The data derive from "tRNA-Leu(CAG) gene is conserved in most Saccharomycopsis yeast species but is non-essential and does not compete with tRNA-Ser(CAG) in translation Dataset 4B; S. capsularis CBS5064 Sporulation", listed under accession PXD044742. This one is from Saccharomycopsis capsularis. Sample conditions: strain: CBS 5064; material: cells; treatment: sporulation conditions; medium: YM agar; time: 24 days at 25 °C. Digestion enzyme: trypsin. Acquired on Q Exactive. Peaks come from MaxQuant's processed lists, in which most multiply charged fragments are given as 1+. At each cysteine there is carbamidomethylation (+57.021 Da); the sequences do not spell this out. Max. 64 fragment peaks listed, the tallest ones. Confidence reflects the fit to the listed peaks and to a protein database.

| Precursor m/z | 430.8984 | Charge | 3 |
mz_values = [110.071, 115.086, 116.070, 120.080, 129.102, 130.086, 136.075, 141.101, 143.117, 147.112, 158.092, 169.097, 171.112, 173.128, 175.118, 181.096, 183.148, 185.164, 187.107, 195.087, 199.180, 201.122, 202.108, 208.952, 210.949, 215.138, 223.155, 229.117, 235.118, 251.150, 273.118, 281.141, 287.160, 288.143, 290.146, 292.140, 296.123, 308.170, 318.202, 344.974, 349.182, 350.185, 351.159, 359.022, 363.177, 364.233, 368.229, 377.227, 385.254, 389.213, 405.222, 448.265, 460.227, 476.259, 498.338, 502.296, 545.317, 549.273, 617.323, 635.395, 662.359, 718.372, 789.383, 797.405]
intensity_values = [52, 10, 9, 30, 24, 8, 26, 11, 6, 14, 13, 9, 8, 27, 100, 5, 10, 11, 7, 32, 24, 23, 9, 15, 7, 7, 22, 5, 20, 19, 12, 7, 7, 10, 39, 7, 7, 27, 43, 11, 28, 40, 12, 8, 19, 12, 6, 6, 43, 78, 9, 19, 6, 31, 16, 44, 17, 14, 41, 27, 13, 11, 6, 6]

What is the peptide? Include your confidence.
APHGIPTDLVDR - 99%

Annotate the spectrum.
{"y1": 175.118, "y2": 290.146, "y3": 389.213, "y4": 502.296, "y5": 617.323, "y6": 718.372, "b2": 169.097, "b4": 363.177, "b5": 476.259, "b6²⁺": 287.160, "b8": 789.383, "y1-NH3": 158.092, "y2-NH3": 273.118, "y7-H2O": 797.405, "b3-H2O": 288.143, "a2": 141.101, "a5": 448.265, "internal PHG": 292.140, "internal HGI": 308.170, "internal PHGI": 405.222, "Imm-H": 110.071}

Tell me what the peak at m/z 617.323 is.
The ion y5 accounts for m/z 617.323: the last 5 residues (DLVDR), charge 1+.

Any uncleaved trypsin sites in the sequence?
No.

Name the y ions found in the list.
y1, y2, y3, y4, y5 and y6.